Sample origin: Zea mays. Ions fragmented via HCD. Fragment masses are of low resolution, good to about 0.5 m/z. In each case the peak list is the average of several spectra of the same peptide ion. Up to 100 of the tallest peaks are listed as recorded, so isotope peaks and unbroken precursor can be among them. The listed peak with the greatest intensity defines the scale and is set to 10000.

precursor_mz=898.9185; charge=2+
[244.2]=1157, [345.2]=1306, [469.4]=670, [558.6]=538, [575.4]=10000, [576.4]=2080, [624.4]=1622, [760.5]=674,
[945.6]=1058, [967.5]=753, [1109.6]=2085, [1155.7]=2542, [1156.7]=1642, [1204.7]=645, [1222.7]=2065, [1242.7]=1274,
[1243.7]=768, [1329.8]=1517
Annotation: y5 (575.4), y11 (1155.7), b11 (1109.6), y5 13C (576.4), b12 (1222.7), y11 13C (1156.7), b6-H2O (624.4), y13 (1329.8), y3-H2O (345.2), y12 (1242.7), b2 (244.2), y9 (945.6), y12 13C (1243.7), b9 (967.5), b12-H2O (1204.7)
Possible identities:
1) NESHSSPIDAALPDESK - confident
Formula: C74H117N21O31 | Intensity explained: 94% | Bond coverage: 8 of 16